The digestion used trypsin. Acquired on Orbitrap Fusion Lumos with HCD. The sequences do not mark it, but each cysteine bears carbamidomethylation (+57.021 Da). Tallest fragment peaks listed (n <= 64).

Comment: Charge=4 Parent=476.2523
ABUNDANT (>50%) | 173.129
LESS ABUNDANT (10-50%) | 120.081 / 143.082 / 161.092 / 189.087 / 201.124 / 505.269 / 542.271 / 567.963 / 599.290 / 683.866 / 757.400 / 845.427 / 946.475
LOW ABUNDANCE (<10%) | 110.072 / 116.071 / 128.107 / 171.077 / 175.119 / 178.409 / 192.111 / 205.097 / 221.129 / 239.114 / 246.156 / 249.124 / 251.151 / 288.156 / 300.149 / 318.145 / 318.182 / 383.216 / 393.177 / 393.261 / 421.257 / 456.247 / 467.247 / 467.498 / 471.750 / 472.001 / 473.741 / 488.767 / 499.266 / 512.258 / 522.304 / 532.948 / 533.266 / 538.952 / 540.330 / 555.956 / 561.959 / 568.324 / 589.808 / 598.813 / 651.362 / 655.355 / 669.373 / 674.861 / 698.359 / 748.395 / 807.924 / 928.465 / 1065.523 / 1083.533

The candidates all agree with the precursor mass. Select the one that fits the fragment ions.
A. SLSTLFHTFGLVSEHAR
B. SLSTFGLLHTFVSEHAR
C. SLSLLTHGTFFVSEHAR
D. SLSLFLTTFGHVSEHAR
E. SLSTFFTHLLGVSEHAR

B, SLSTFGLLHTFVSEHAR.

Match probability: 99%
Annotation: 175.119 y1; 246.156 y2; 383.216 y3; 192.111 y3^2; 512.258 y4; 599.290 y5; 300.149 y5^2; 698.359 y6; 845.427 y7; 946.475 y8; 473.741 y8^2; 1083.533 y9; 542.271 y9^2; 598.813 y10^2; 655.355 y11^2; 683.866 y12^2; 456.247 y12^3; 757.400 y13^2; 505.269 y13^3; 807.924 y14^2; 538.952 y14^3; 567.963 y15^3; 201.124 b2; 288.156 b3; 928.465 y8-18; 1065.523 y9-18; 533.266 y9-18^2; 589.808 y10-18^2; 674.861 y12-18^2; 748.395 y13-18^2; 173.129 a2; 471.750 parent-18^4; 472.001 parent-17^4; 161.092 ST-28 internal; 171.077 ST-18 internal; 189.087 ST internal; 205.097 FG internal; 221.129 TF-28 internal; 239.114 HT internal; 249.124 TF internal; 251.151 LH internal; 318.182 FGL internal; 393.177 STFG internal; 421.257 GLLH internal; 499.266 LHTF internal; 110.072 immonium H; 120.081 immonium F